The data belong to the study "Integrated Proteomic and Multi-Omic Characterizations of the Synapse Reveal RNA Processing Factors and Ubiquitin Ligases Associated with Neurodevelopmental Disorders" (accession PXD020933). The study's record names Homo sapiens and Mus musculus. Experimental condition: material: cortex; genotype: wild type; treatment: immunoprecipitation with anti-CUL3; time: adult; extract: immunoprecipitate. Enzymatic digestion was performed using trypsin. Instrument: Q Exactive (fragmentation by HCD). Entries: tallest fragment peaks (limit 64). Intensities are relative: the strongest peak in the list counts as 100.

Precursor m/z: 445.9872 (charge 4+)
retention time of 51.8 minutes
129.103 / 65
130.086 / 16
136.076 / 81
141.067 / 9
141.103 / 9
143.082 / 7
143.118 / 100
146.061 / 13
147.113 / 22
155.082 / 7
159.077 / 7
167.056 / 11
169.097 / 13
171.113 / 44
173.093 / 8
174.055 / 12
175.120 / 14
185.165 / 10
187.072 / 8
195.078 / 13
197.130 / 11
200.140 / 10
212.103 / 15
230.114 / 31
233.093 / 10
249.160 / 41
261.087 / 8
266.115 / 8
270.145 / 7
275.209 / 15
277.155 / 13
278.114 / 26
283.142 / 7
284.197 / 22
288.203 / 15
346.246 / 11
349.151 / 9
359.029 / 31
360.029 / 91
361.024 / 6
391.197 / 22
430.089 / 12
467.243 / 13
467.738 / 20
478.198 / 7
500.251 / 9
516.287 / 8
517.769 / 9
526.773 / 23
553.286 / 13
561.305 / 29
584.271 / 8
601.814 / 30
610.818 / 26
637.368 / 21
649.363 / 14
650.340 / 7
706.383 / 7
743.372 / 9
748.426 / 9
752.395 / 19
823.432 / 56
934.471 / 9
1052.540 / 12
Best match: AVIYNPATQADW[+3.9949]TAKK
Match confidence: fairly high
Modified residues: oxidation to kynurenine on W12
Chemical formula: C80H125N21O25
Calculated mass: 1779.9155 Da
Share of listed intensity explained: 72%
Annotation:
* 129.103 = y1-H2O
* 130.086 = y1-NH3
* 136.076 = immonium Y
* 141.103 = int(PA-CO)
* 143.118 = a2
* 147.113 = y1
* 155.082 = int(AT-H2O)
* 159.077 = int(AD-CO)
* 169.097 = int(PA)
* 171.113 = b2
* 173.093 = int(AT)
* 187.072 = int(AD)
* 200.140 = int(AK)
* 212.103 = int(NP)
* 230.114 = int(TQ)
* 249.160 = int(IY-CO)
* 270.145 = int(PAT)
* 275.209 = y2
* 277.155 = int(IY)
* 278.114 = int(YN)
* 283.142 = int(NPA)
* 284.197 = b3
* 346.246 = y3
* 391.197 = int(IYN)
* 467.243 = y8-H2O++
* 467.738 = y8-NH3++
* 478.198 = int(ADW[+3.9949]T)
* 517.769 = y9-H2O++
* 526.773 = y9++
* 553.286 = y10-H2O++
* 561.305 = b5
* 584.271 = int(PATQAD)
* 601.814 = y11-H2O++
* 610.818 = y11++
* 637.368 = y5
* 752.395 = y6
* 823.432 = y7
* 934.471 = y8-NH3
* 1052.540 = y9